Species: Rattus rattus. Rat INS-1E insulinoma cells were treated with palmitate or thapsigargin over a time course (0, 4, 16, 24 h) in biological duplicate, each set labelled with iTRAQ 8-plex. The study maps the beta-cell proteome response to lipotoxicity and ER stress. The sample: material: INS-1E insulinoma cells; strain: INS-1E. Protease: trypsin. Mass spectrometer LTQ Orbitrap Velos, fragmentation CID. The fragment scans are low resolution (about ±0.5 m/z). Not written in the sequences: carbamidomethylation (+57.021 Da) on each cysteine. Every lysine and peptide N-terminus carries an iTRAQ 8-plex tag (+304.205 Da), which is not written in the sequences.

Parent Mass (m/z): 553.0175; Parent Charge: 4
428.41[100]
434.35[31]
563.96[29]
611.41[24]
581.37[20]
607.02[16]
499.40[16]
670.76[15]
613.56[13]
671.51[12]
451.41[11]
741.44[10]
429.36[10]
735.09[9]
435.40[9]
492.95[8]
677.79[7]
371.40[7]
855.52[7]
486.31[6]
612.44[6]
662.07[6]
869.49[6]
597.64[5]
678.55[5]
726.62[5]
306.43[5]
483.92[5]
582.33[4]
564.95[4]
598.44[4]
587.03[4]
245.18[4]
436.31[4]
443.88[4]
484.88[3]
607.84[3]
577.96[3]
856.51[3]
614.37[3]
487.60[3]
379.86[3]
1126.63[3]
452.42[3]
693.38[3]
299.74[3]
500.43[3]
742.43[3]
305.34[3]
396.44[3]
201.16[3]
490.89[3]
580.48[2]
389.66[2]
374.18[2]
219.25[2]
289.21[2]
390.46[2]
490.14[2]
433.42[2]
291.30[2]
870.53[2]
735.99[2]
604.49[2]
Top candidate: EFCQQEVEPM[+15.9949]CK
Match probability: 0.99
Calculated monoisotopic mass: 2208.0475 Da
Backbone bonds with an ion: 10 of 11
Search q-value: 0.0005
Neutral mass: 2208.041 Da
Matched peaks: 428.41 is y4^2 | 434.35 is b1 | 563.96 is b6^2 | 611.41 is y2 | 581.37 is b2 | 607.02 is y7^2 | 499.40 is b5^2 | 670.76 is y8^2 | 613.56 is b7^2 | 451.41 is y1 | 741.44 is b3 | 735.09 is y9^2 | 435.40 is b1 13C | 855.52 is y4 | 612.44 is y2 13C | 869.49 is b4 | 582.33 is b2 13C | 856.51 is y4 13C | 1126.63 is b6 | 452.42 is y1 13C | 742.43 is b3 13C | 433.42 is y1-18 | 870.53 is b4 13C